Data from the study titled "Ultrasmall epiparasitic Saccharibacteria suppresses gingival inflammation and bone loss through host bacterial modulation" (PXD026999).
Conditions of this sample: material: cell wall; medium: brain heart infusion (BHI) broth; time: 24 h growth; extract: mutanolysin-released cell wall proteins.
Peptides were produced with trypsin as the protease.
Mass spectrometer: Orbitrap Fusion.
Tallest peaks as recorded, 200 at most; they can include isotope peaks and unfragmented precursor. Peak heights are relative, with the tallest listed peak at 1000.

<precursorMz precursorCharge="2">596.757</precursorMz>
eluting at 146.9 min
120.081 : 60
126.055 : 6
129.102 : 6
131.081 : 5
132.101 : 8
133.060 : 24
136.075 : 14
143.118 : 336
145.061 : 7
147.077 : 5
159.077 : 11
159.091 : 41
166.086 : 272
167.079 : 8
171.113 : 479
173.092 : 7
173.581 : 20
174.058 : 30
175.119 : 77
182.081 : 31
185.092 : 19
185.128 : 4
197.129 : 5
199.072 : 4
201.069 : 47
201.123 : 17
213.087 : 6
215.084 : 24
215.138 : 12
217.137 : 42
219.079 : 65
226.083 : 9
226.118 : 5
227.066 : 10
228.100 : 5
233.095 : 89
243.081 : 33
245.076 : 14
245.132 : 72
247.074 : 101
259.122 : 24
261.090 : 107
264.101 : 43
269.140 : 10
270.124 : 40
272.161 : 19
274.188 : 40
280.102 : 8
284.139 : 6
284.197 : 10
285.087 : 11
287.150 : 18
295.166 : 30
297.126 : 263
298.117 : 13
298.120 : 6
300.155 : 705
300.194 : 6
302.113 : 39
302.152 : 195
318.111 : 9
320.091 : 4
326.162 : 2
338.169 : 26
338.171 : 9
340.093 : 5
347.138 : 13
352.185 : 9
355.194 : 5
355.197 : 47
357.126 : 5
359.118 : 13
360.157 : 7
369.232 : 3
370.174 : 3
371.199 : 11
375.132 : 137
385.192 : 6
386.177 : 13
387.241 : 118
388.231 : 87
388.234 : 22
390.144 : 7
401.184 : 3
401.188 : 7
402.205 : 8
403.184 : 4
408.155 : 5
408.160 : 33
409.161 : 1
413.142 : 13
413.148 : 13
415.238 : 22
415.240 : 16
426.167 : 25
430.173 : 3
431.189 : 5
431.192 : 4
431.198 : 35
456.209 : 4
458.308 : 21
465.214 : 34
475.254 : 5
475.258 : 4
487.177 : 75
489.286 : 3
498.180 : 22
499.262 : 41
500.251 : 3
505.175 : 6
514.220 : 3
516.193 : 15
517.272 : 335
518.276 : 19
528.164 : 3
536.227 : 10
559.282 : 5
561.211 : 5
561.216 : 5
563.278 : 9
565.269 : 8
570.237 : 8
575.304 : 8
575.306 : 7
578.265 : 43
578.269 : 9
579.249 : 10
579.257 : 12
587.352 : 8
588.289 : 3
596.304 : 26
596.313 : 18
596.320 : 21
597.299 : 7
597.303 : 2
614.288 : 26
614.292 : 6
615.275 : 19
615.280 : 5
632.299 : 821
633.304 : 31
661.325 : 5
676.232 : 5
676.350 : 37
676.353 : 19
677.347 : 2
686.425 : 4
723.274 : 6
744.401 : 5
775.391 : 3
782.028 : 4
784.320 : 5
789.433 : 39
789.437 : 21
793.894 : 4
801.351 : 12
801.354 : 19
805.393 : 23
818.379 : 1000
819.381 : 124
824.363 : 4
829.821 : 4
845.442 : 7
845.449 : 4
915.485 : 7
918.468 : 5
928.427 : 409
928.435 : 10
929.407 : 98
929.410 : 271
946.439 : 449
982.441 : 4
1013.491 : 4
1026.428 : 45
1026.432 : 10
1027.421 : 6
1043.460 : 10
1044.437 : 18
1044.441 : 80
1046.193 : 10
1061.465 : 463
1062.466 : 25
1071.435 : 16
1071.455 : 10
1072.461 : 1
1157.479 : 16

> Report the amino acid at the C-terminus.
Arginine, symbol R.

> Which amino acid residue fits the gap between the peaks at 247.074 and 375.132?
Measured gap 128.058 versus residue mass 128.059: a match to glutamine (Q).

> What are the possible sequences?
MDQWDENVR
Match confidence: 99%

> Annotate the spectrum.
159.091 immonium W, 175.119 y1, 219.079 a2, 227.066 internal-DE-H2O, 245.076 internal-DE, 247.074 b2, 274.188 y2, 302.113 internal-WD, 347.138 a3, 357.126 b3-H2O, 359.118 internal-DEN, 371.199 y3-NH3, 375.132 b3, 388.231 y3, 401.184 y6-NH3²⁺, 430.173 internal-DQW, 499.262 y4-H2O, 500.251 y4-NH3, 517.272 y4, 518.276 y4 M+1, 561.211 b4, 614.288 y5-H2O, 615.275 y5-NH3, 632.299 y5, 633.304 y5 M+1, 676.232 b5, 801.354 y6-NH3, 818.379 y6, 819.381 y6 M+1, 928.427 y7-H2O, 929.410 y7-NH3, 946.439 y7, 1043.460 y8-H2O, 1044.437 y8-NH3, 1061.465 y8, 1062.466 y8 M+1

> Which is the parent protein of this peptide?
ESAT-6-like protein (APY09_04240, A0A0V8RZP9), residues 59 to 67.

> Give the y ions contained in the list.
y1, y2, y3, y4, y5, y6, y7 and y8.

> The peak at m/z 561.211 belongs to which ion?
m/z 561.211: b4, the first 4 residues (MDQW), charge 1+.